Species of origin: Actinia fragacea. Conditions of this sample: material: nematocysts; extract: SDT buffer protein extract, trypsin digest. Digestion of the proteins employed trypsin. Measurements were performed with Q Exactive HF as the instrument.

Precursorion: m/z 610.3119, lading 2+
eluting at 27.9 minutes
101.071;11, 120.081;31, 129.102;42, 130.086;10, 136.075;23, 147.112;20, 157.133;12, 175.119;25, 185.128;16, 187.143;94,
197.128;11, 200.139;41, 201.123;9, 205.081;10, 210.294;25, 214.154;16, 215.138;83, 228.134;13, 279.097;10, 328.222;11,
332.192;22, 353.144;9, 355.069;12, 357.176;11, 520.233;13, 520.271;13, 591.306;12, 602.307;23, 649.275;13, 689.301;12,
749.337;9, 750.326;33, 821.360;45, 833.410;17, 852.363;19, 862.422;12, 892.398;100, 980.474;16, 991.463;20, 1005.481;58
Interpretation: TLIAATEESER [99%]
Mods: none; Elemental formula: C50H86N14O21; Theoretical neutral mass: 1218.6092 Da; Bond coverage: 7 of 10; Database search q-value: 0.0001
Marked peaks: internal-IA-CO at 157.133; y1+ at 175.119; internal-IA at 185.128; a2+ at 187.143; b2-H2O+ at 197.128; b2+ at 215.138; b3+ at 328.222; y4+ at 520.233; y5+ at 649.275; y6+ at 750.326; y7+ at 821.360; y8+ at 892.398; y9+ at 1005.481